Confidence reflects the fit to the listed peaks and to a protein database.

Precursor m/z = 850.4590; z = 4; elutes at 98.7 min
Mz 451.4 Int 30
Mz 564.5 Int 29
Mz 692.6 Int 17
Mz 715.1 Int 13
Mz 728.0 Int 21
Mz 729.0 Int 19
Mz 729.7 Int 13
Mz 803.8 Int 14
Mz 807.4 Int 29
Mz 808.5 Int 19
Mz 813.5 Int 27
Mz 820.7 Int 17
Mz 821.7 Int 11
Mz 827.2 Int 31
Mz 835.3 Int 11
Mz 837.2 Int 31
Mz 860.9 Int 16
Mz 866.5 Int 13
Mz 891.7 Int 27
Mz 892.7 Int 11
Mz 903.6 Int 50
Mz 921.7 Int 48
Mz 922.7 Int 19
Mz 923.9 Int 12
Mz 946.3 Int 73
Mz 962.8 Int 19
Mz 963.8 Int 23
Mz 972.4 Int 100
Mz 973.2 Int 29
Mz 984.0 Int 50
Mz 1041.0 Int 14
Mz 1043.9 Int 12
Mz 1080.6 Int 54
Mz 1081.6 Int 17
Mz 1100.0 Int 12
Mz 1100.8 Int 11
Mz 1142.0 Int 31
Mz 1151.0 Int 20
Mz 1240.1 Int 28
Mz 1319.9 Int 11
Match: [+304.2071]-EC[+57.0215]TLLPETAHPDAAFQLTHAAQQLK[+304.2071], high
Formula: C138[13C]14H242N36[15N]4O45S
Calculated monoisotopic mass: 3397.7950 Da
Share of listed intensity explained: 66%
Bonds covered: 12 of 24
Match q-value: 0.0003
Order not fixed by the main ion series: E1-L5, P6-A9, P11-D12, A13-Q16, L17-T18
Explained peaks: y1 +K[+304.2071] 451.4 | y2 +L 564.5 | y3 +Q 692.6 | y4 +Q 820.7 | y5 +A 891.7 | y6 +A 962.8 | y13^2+ 866.5 | y15^2+ +PD 972.4 | y16^2+ +H 1041.0 | y20^2+ 1240.1 | y20^3+ 827.2 | b5 921.7 | b9 1319.9 | b12^2+ +HPD 835.3 | b16^2+ 1043.9 | b18^2+ +LT 1151.0 | b19^3+ +H 813.5 | b20^3+ +A 837.2 | b23^3+ +AQQ 946.3 | b18-H2O^2+ 1142.0 | b5-H2O or b22^3+ 903.6 | y4 iso1 821.7 | y5 iso1 892.7 | b5 iso1 922.7

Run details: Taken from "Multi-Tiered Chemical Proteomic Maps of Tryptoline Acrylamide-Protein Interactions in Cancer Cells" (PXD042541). organism=Homo sapiens. Sample conditions: strain: Ramos; material: cells. Digestion of the proteins employed trypsin. Peptides were fragmented with CID. MS2 resolution: low (0.5 m/z tolerance).